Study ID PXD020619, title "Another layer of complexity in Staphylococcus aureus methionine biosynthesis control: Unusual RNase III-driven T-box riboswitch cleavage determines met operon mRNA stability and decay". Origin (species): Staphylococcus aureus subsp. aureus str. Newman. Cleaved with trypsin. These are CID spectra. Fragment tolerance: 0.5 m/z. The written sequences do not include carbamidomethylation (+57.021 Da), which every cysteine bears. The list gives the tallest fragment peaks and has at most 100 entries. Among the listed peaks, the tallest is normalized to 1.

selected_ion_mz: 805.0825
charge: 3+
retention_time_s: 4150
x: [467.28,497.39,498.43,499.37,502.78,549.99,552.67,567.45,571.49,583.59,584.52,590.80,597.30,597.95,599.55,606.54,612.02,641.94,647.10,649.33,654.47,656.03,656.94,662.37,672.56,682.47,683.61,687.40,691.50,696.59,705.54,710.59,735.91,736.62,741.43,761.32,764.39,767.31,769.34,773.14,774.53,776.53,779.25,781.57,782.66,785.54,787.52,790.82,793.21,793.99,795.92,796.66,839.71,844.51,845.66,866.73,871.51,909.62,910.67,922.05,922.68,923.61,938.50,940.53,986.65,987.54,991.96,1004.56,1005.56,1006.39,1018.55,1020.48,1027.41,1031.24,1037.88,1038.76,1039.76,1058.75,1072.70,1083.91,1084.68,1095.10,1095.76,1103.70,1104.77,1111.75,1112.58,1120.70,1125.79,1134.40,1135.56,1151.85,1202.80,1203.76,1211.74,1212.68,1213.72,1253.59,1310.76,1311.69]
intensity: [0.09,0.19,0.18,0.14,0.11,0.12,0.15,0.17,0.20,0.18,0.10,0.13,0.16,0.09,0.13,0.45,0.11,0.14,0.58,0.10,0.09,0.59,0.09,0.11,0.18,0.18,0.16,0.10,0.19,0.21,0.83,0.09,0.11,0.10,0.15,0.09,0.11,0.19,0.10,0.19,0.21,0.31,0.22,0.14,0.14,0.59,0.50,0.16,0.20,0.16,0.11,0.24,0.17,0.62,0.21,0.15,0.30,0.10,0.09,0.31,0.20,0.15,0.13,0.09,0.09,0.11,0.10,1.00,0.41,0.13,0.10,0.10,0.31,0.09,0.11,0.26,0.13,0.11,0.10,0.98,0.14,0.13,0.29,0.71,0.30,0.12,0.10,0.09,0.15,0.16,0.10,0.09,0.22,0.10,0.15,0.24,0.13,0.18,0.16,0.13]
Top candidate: SHLEDKEGTTIVVCGDTPLITK
Match confidence: very high
Competing matches: none in contention
Modified residues: only the fixed ones; Elemental formula: C103H173N27O37S; Precursor mass error: +2.1 ppm; Bonds covered: 14 of 21; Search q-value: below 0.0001; Measured neutral mass: 2412.226 Da
Peak annotations: 467.28 [b4]; 549.99 [b10(2+)]; 571.49 [y5]; 606.54 [b11(2+)]; 654.47 [y6-H2O]; 656.03 [b12(2+)]; 672.56 [y6]; 705.54 [b13(2+)]; 776.53 [b14-H2O(2+) or y21(3+)]; 785.54 [b14(2+)]; 787.52 [y7]; 844.51 [y8]; 845.66 [y8 iso1]; 871.51 [b16(2+)]; 922.05 [b17(2+)]; 987.54 [y9-NH3]; 1004.56 [y9]; 1005.56 [y9 iso1]; 1027.41 [b19(2+)]; 1038.76 [y19(2+)]; 1083.91 [b20(2+)]; 1095.10 [y20(2+)]; 1103.70 [y10]; 1104.77 [y10 iso1]; 1134.40 [b21(2+)]; 1211.74 [b11]; 1310.76 [b12]; 1311.69 [b12 iso1]